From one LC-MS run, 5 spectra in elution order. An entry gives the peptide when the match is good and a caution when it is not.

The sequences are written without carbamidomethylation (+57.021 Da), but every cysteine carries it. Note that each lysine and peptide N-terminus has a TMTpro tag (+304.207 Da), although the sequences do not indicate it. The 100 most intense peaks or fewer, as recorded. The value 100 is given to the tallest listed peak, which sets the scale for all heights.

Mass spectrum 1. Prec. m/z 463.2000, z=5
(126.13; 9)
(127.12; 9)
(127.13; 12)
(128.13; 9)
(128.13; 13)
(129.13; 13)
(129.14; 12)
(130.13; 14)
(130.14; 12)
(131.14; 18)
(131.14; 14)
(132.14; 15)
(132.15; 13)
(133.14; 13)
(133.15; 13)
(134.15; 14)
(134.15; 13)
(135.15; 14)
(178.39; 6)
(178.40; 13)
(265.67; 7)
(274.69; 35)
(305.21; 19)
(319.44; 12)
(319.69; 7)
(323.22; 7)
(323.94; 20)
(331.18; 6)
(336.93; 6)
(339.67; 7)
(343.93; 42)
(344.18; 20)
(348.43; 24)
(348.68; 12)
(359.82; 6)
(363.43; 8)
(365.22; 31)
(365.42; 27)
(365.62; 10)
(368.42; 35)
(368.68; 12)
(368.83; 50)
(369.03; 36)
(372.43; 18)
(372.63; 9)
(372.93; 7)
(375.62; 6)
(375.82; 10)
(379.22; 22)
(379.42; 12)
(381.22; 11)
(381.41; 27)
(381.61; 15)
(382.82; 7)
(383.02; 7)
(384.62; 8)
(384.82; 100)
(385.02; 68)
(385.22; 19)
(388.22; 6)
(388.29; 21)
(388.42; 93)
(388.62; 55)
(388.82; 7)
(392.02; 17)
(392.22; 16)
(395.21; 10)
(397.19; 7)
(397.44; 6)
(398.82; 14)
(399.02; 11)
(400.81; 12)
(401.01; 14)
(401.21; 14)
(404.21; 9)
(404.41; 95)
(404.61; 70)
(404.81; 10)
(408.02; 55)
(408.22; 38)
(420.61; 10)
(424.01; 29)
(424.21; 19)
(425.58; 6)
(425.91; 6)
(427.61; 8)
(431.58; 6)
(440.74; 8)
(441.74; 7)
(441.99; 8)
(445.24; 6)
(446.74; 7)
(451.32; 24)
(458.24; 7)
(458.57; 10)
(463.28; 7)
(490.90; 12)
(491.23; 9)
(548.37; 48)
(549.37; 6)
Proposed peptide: unidentified
Measured neutral mass: 2310.964 Da

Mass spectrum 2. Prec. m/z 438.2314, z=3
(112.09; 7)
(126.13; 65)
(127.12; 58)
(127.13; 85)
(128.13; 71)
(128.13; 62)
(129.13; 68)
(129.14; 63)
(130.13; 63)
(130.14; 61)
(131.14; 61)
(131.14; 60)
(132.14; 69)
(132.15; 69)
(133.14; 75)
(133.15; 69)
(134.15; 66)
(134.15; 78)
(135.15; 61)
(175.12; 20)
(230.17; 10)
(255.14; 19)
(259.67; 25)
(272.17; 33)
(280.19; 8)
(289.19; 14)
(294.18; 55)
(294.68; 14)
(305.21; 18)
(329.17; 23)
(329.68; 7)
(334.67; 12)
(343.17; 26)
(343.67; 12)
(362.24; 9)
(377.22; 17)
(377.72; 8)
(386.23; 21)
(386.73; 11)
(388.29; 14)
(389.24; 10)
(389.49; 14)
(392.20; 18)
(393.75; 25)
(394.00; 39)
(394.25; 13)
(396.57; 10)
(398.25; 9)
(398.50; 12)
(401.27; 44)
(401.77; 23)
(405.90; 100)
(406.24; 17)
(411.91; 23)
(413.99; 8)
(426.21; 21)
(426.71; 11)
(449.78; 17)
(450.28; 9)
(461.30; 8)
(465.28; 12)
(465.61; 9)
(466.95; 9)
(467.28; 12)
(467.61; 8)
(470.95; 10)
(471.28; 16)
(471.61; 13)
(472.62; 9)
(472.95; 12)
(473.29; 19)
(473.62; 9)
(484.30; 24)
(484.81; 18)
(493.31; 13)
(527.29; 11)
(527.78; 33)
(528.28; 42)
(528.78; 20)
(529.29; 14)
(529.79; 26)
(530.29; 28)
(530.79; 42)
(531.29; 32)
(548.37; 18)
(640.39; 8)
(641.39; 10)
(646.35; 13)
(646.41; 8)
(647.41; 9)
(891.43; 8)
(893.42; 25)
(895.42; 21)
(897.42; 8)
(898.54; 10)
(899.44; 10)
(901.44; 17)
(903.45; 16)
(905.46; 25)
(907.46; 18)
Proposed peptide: not identified
Measured neutral mass: 1311.672 Da

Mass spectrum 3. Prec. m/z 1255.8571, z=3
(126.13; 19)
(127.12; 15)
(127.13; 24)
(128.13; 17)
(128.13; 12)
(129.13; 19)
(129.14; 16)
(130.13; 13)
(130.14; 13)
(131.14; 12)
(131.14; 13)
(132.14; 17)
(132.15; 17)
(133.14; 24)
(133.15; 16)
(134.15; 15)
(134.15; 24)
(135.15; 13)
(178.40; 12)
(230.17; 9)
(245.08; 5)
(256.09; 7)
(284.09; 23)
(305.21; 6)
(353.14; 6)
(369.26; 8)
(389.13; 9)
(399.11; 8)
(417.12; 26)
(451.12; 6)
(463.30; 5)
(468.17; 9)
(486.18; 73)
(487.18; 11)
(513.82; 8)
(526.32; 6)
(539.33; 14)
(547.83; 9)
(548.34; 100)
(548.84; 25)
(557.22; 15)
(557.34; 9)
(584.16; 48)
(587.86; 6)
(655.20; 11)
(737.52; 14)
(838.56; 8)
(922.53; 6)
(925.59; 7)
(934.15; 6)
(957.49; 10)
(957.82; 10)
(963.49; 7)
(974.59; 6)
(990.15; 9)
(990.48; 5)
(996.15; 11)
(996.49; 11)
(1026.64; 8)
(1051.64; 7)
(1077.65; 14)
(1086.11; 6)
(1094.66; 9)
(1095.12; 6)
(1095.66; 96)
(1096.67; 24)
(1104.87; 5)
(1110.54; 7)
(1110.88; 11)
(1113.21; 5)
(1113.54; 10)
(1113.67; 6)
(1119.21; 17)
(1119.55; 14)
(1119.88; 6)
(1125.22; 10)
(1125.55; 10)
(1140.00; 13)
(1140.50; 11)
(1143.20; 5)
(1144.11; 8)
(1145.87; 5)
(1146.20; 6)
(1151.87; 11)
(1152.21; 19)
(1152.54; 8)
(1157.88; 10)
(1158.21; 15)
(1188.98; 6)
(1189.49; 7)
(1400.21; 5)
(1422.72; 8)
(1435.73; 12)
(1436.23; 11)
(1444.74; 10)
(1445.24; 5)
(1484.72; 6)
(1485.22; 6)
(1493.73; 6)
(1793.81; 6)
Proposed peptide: not identified
Measured neutral mass: 3764.549 Da

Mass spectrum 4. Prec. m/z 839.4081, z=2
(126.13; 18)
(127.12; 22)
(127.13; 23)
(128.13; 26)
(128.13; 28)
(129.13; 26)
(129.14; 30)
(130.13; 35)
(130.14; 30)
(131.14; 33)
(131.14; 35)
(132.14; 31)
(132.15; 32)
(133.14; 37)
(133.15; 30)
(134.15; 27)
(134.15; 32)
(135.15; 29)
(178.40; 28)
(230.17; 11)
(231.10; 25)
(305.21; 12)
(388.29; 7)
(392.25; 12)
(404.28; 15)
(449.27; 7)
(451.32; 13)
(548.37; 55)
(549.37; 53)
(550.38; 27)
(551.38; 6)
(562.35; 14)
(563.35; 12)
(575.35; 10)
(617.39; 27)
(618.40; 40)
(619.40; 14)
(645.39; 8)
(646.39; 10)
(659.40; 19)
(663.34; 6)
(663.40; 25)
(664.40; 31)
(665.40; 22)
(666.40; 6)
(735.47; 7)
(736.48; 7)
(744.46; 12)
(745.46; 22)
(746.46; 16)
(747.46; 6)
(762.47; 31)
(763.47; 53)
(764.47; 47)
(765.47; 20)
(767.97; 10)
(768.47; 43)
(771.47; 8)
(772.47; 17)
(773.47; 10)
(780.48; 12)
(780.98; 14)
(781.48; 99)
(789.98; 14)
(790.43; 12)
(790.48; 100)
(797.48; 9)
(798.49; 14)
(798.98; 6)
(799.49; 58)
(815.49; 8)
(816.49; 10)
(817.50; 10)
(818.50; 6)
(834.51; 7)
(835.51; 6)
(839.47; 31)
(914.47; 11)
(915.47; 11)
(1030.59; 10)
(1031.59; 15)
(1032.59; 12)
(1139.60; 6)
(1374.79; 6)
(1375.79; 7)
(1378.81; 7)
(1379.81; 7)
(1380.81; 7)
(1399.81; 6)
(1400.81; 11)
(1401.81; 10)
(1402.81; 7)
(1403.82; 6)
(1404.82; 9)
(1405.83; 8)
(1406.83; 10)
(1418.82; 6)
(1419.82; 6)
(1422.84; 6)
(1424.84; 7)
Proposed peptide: unidentified
Measured neutral mass: 1676.802 Da

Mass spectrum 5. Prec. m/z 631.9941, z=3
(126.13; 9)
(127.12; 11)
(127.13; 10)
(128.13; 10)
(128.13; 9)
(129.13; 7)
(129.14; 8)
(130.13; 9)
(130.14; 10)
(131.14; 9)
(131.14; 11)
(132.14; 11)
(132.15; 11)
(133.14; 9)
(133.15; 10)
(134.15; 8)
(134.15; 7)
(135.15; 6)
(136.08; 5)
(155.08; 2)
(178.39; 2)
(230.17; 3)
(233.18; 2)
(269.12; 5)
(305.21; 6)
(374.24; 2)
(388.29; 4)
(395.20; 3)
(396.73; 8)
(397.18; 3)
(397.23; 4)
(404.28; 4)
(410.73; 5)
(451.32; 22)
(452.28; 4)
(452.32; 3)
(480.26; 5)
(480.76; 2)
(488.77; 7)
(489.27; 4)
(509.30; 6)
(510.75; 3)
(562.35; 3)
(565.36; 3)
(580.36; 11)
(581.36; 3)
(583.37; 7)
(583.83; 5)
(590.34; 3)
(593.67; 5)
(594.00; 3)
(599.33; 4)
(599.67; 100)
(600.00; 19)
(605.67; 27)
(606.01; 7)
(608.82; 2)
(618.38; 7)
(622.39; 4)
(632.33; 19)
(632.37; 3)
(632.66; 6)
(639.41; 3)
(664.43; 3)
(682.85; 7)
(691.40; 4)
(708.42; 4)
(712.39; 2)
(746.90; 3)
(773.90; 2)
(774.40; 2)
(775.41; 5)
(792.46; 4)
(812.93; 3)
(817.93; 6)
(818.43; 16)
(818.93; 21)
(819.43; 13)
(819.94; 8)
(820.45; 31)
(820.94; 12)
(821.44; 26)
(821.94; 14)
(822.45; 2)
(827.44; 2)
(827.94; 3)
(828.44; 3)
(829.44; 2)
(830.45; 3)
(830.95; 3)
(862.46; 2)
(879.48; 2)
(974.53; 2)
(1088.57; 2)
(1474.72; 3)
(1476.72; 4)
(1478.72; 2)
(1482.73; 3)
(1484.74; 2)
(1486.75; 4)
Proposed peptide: FGIS(ph)EPGNQEK - firm
Matched intensity: 45%; Bonds covered: 8 of 10; Measured neutral mass: 1892.960 Da; Order not fixed by the main ion series: S4-E5, G7-N8
Peaks accounted for: 451.32 [y1 +K] | 580.36 [y2 +E] | 708.42 [y3 +Q] | 879.48 [y5 +GN] | 488.77 [y6++ +P] | 452.28 [b1 +F] | 509.30 [b2 +G] | 622.39 [b3 +I] | 562.35 [y2-H2O] | 862.46 [y5-NH3] | 480.26 [y6-NH3++] | 691.40 [b4-H3PO4] | 820.45 [b5-H3PO4] | 974.53 [b7-H3PO4] | 1088.57 [b8-H3PO4] | 599.33 [p-H3PO4+++] | 269.12 [internal PGN] | 397.18 [internal PGNQ] | 305.21 [whole tag] | 126.13 [tag reporter] | 127.12 [tag reporter] | 127.13 [tag reporter] | 128.13 [tag reporter] | 128.13 [tag reporter] | 129.13 [tag reporter] | 129.14 [tag reporter] | 130.13 [tag reporter] | 130.14 [tag reporter] | 131.14 [tag reporter] | 131.14 [tag reporter] | 132.14 [tag reporter] | 132.15 [tag reporter] | 133.14 [tag reporter] | 133.15 [tag reporter] | 134.15 [tag reporter] | 134.15 [tag reporter] | 135.15 [tag reporter] | 452.32 [y1 iso1] | 480.76 [y6-NH3++ iso1] | 489.27 [y6++ iso1] | 581.36 [y2 iso1] | 821.44 [b5-H3PO4 iso1] | 822.45 [b5-H3PO4 iso2]

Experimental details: Sample species: Homo sapiens. The study examines the dependency of acute leukemia cells on noncanonical PI3Kγ signaling, including PAK1 as a substrate, and the effects of the PI3Kγ inhibitor eganelisib. These runs are two injections of one TMTpro-18plex multiplexed phosphopeptide-enriched sample, so the conditions are mixed within each run. Experimental condition: extract: phosphopeptide enrichment (Fe-NTA). The digesting enzyme was trypsin. Instrument used: Orbitrap Fusion Lumos. Fragmentation used: HCD.